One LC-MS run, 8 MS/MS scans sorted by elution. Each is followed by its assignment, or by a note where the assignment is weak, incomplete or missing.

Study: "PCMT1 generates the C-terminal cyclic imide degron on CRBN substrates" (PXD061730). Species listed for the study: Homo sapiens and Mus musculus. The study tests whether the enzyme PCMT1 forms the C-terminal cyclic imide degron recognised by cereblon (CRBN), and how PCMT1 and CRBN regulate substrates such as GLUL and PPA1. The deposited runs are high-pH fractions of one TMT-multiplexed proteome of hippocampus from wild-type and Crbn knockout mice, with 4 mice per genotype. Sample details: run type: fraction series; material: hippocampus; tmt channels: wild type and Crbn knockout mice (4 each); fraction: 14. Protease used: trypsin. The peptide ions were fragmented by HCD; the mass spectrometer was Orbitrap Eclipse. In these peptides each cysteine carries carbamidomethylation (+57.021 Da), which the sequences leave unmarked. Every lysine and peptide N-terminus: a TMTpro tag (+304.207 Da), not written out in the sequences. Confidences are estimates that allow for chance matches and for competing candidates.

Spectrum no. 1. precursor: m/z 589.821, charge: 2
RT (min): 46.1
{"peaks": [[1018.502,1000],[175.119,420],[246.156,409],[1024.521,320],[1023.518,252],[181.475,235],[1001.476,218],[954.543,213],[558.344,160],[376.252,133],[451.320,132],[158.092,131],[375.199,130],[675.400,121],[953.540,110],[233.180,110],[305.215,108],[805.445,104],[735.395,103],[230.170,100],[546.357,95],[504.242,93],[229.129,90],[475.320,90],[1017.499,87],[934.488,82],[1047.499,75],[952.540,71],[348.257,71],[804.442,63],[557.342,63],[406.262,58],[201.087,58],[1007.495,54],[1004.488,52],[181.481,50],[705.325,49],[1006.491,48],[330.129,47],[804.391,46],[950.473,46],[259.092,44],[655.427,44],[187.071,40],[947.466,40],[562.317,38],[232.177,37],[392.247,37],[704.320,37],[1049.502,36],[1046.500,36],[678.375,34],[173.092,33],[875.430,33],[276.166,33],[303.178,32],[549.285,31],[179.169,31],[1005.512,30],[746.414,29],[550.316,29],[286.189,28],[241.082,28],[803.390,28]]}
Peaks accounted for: y(1)-NH3 at 158.09 | y(1) at 175.12 | y(2)-NH3 at 229.13 | y(2) at 246.16 | cleaved tag at 305.22 | internal AEE at 330.13 | a(1) at 348.26 | y(3) at 375.20 | b(1) at 376.25 | b(2) at 475.32 | y(4) at 504.24 | b(3) at 546.36 | b(4) at 675.40 | y(6) at 704.32 | y(7) at 803.39 | b(5) at 804.44
Matches:
#1 AVAEEEAR, 99%
Chemical formula: C43[13C]7H84N12[15N]2O18
Theoretical neutral mass: 1177.6264 Da
Bonds covered: 7 of 7
Observed mass: 1177.627 Da
Specificity: one end was not made by the enzyme

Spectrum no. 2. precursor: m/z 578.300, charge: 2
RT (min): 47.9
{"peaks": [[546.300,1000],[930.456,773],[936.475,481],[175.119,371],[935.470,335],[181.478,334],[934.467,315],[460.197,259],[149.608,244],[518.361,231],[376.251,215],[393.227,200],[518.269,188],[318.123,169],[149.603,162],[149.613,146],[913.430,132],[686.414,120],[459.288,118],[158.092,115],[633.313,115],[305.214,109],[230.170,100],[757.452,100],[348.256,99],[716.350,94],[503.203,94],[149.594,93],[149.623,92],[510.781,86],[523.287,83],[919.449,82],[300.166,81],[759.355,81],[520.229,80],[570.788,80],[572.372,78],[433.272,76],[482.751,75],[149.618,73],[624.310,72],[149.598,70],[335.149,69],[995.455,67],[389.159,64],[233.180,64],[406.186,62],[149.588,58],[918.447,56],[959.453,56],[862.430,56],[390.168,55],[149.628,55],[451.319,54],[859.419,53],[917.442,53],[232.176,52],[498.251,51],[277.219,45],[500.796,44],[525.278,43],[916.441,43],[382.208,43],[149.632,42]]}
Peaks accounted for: y(1)-NH3 at 158.09 | y(1) at 175.12 | cleaved tag at 305.21 | y(2)-NH3 at 318.12 | y(2) at 335.15 | a(1) at 348.26 | b(1) at 376.25 | y(3)-NH3 at 389.16 | y(3) at 406.19 | b(2)-CH4SO at 459.29 | y(4)-NH3 at 503.20 | y(4) at 520.23 | b(2) at 523.29 | parent-CH4SO++ at 546.30 | b(3)-CH4SO at 572.37 | y(5) at 633.31 | b(4)-CH4SO at 686.41 | y(6)-CH4SO at 716.35 | b(5)-CH4SO at 757.45
Matches:
#1 AM[+15.9949]INACR, 99%
Chemical formula: C40[13C]7H83N13[15N]2O14S2
Theoretical neutral mass: 1154.5861 Da
Bonds covered: 6 of 6
Observed mass: 1154.585 Da
Specificity: one end was not made by the enzyme

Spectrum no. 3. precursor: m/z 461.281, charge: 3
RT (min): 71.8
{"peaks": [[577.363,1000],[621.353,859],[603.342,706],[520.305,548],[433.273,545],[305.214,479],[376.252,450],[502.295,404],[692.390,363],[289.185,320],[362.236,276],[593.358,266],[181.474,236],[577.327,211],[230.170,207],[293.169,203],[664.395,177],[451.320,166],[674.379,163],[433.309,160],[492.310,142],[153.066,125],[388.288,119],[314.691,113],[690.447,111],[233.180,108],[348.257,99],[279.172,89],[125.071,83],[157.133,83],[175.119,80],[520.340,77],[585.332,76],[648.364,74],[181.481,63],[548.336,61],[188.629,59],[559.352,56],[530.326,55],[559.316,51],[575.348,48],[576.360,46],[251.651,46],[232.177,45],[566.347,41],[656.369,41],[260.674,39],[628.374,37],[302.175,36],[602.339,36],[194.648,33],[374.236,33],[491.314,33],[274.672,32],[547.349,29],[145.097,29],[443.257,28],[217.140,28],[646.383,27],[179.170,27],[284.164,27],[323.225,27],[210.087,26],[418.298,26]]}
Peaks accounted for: y(2)++ at 260.67 | y(3)++ at 289.19 | cleaved tag at 305.21 | a(1) at 348.26 | b(1) at 376.25 | b(2) at 433.27 | y(1)-H2O at 433.31 | y(1) at 451.32 | a(3) at 492.31 | b(3)-H2O at 502.30 | b(3) at 520.31 | y(2) at 520.34 | y(3)-H2O at 559.35 | y(3) at 577.36 | a(4) at 593.36 | b(4)-H2O at 603.34 | b(4) at 621.35 | a(5) at 664.40 | b(5)-H2O at 674.38 | y(4) at 690.45 | b(5) at 692.39
Matches:
#1 AGSTALGS[-18.0106]K, 90%
Chemical formula: C48[13C]14H106N12[15N]4O18
Theoretical neutral mass: 1380.8222 Da
Bonds covered: 8 of 8
Observed mass: 1380.821 Da

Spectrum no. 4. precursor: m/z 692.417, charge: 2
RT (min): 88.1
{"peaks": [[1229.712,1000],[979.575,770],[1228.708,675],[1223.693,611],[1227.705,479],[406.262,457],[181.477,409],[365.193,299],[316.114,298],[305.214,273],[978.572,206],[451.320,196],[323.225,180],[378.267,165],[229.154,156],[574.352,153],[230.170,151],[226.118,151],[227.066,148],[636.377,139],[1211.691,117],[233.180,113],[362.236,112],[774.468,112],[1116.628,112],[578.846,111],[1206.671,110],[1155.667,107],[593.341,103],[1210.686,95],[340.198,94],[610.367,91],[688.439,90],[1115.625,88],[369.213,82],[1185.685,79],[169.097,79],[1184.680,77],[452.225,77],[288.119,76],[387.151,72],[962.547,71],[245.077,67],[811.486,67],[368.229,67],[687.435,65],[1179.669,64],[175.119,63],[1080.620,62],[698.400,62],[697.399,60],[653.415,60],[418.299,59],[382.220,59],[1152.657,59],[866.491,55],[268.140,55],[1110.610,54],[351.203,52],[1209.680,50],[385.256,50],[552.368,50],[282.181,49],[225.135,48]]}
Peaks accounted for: y(2) at 229.15 | cleaved tag at 305.21 | y(6)-H2O++ at 340.20 | y(3)-NH3 at 368.23 | a(1) at 378.27 | y(3) at 385.26 | b(1) at 406.26 | b(3) at 574.35 | y(5)-NH3 at 593.34 | y(5) at 610.37 | b(4) at 687.44 | y(6) at 697.40 | b(5) at 774.47 | y(9) at 978.57
Matches:
#1 TPALSPQRPL, 99%
Chemical formula: C56[13C]7H107N15[15N]2O17
Theoretical neutral mass: 1382.8206 Da
Bonds covered: 6 of 9
Observed mass: 1382.819 Da
Specificity: one end was not made by the enzyme

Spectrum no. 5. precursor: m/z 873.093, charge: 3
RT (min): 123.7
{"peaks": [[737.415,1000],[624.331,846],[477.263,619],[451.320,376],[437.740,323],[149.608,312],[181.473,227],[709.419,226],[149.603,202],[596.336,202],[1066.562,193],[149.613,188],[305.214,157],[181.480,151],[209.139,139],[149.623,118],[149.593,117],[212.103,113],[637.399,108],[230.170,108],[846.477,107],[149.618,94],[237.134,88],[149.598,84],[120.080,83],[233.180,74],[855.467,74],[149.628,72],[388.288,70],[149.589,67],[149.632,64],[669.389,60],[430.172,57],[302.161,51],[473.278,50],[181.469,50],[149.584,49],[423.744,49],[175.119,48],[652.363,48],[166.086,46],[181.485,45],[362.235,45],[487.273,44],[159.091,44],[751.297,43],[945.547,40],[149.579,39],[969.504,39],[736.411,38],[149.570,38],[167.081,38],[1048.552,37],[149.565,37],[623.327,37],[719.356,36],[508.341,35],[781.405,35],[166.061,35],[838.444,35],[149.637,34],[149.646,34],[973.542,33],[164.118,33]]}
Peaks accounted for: imm. F at 120.08 | imm. W at 159.09 | internal HV-CO at 209.14 | internal PN at 212.10 | internal HV at 237.13 | cleaved tag at 305.21 | b(1) at 362.24 | b(5)++ at 437.74 | y(1) at 451.32 | b(2) at 477.26 | b(6)++ at 487.27 | a(3) at 596.34 | b(3) at 624.33 | y(2)-NH3 at 652.36 | y(2) at 669.39 | a(4) at 709.42 | b(4) at 737.42 | y(3)-NH3 at 838.44 | y(3) at 855.47 | a(6) at 945.55 | y(4) at 969.50 | b(6) at 973.54 | y(5) at 1066.56
Matches:
#1 GDFIHVM[+15.9949]DNSDPNWW[+31.9898]K, 65%
#2 GDFIHVM[+15.9949]DNSDPNW[+31.9898]WK, 25%
Positional isomers that this scan does not fully resolve.
Observed mass: 2616.257 Da

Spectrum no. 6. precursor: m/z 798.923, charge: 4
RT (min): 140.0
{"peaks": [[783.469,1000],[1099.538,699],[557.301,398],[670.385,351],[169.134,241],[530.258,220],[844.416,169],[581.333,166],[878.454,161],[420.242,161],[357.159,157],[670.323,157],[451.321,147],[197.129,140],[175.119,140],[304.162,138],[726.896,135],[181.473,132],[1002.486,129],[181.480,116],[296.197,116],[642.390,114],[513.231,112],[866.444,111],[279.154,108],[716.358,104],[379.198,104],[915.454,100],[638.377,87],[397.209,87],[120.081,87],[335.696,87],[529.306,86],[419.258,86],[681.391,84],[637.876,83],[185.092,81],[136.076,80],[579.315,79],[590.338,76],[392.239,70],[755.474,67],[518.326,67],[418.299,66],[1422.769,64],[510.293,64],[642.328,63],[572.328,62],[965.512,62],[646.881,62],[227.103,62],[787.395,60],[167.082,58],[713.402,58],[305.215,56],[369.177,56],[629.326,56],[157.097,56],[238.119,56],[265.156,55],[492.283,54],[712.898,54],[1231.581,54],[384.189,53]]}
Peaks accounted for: internal PS-CO at 157.10 | internal PS-H2O at 167.08 | internal PV-CO at 169.13 | y(1) at 175.12 | internal PS at 185.09 | internal PV at 197.13 | internal PE at 227.10 | b(2)++ at 279.15 | internal PVV at 296.20 | y(2) at 304.16 | cleaved tag at 305.22 | b(3)++ at 335.70 | internal CPV at 357.16 | internal PSAGA at 384.19 | b(4)++ at 392.24 | internal PPTT at 397.21 | b(1) at 420.24 | internal PPTTI at 510.29 | y(4)-NH3 at 513.23 | a(2) at 529.31 | y(4) at 530.26 | b(2) at 557.30 | b(8)-H2O++ at 581.33 | b(8)++ at 590.34 | y(5) at 629.33 | b(9)-H2O++ at 637.88 | b(9)-H2O++ 13C at 638.38 | a(3) at 642.39 | b(9)++ at 646.88 | internal PPTTIC at 670.32 | b(3) at 670.39 | y(6) at 716.36 | b(10)++ at 726.90 | a(4) at 755.47 | b(4) at 783.47 | y(7) at 787.40 | y(8) at 844.42 | y(9) at 915.45 | y(10) at 1002.49 | y(11) at 1099.54
Matches:
#1 DHILPPTTICPVVLTMPSAGASVPEER as its M+1 isotope, 99%
Chemical formula: C134[13C]7H232N34[15N]2O43S2
Theoretical neutral mass: 3190.6691 Da
Bonds covered: 17 of 26
Observed mass: 3191.663 Da (M+1 peak)

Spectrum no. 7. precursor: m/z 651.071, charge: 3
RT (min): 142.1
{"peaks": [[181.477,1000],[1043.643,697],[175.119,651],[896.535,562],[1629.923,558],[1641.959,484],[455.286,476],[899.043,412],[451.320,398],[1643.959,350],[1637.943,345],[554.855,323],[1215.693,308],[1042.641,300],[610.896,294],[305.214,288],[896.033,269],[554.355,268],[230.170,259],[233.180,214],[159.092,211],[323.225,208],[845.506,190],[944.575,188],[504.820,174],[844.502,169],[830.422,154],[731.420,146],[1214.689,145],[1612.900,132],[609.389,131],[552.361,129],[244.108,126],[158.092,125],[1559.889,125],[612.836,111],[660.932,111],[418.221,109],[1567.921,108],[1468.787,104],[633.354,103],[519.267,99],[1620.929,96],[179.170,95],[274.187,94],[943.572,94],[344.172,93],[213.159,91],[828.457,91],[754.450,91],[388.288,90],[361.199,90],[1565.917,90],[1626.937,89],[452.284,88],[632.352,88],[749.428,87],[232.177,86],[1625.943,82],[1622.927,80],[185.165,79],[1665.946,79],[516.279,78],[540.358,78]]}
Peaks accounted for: y(1)-NH3 at 158.09 | imm. W at 159.09 | y(1) at 175.12 | cleaved tag at 305.21 | y(2)-NH3 at 344.17 | y(2) at 361.20 | y(3) at 418.22 | b(3)++ at 455.29 | b(4)++ at 504.82 | y(4) at 519.27 | b(5)++ at 554.36 | b(5)++ 13C at 554.86 | b(6)++ at 610.90 | y(5) at 632.35 | y(6) at 731.42 | y(7) at 844.50 | y(8) at 943.57 | y(9) at 1042.64 | y(11) at 1214.69
Matches:
#1 KGDVVIVLTGWR, 99%
Chemical formula: C78[13C]14H153N19[15N]4O22
Theoretical neutral mass: 1950.1912 Da
Bonds covered: 10 of 11
Observed mass: 1950.191 Da

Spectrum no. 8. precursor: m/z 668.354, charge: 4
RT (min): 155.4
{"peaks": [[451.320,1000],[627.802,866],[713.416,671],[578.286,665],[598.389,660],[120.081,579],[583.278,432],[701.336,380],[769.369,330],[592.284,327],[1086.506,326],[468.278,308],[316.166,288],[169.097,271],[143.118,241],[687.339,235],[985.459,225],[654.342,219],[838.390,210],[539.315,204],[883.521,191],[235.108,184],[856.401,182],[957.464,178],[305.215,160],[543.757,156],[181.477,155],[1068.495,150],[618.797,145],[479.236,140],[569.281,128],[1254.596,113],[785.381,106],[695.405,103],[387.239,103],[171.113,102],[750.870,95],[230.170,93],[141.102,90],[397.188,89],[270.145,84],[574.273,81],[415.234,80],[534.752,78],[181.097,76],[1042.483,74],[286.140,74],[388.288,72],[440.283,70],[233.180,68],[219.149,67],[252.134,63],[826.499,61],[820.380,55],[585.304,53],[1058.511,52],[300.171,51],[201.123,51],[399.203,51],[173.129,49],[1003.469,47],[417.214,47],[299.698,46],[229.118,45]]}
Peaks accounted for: none made
Matches: not identified
Observed mass: 2669.387 Da